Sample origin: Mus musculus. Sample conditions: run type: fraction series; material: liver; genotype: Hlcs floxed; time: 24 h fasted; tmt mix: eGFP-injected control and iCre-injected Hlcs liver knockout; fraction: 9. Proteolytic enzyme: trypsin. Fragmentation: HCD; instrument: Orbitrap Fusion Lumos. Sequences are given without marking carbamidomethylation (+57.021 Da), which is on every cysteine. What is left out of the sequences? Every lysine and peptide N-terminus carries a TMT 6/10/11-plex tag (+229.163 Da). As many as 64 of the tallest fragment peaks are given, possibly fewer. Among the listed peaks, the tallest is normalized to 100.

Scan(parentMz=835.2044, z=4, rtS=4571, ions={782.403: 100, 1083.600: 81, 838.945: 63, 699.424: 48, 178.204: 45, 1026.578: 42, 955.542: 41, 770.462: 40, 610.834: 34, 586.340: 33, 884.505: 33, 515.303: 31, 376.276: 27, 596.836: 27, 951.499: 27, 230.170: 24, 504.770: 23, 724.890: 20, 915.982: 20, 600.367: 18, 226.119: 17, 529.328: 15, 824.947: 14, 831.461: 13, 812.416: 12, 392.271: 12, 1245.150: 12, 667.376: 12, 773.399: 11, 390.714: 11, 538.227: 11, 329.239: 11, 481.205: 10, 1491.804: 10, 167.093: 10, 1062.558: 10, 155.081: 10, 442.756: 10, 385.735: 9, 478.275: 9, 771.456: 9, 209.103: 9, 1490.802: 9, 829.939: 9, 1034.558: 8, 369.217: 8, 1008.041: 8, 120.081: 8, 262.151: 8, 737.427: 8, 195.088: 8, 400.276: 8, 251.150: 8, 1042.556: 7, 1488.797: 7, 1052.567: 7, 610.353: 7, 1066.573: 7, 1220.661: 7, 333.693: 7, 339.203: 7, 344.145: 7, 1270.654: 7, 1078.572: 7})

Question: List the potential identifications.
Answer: VADALANAAGHLDDLPGALSALSDLHAH(+15.99)K 90%

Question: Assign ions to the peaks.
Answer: {"155.08": "int PG", "167.09": "int GH-CO", "195.09": "int GH", "209.10": "int HA", "226.12": "int PGA", "230.17": "whole tag", "251.15": "int HL", "329.24": "b1", "339.20": "int LPGA", "344.15": "int LDD", "369.22": "y4++", "376.28": "y1", "400.28": "b2", "481.21": "int HLDD", "515.30": "b3", "529.33": "y2", "586.34": "b4", "600.37": "y3", "610.83": "b11++", "667.38": "b12++", "699.42": "b5", "724.89": "b13++", "737.43": "y4", "770.46": "b6", "773.40": "b14-H2O++", "782.40": "b14++", "829.94": "b15-H2O++", "831.46": "y14++", "838.95": "b15++", "884.51": "b7", "915.98": "b17++", "951.50": "b18++", "955.54": "b8", "1008.04": "b19++", "1026.58": "b9", "1034.56": "y7-H2O", "1042.56": "b20-H2O++", "1052.57": "y7", "1066.57": "b10-NH3", "1078.57": "b21-NH3++", "1083.60": "b10", "1220.66": "b11"}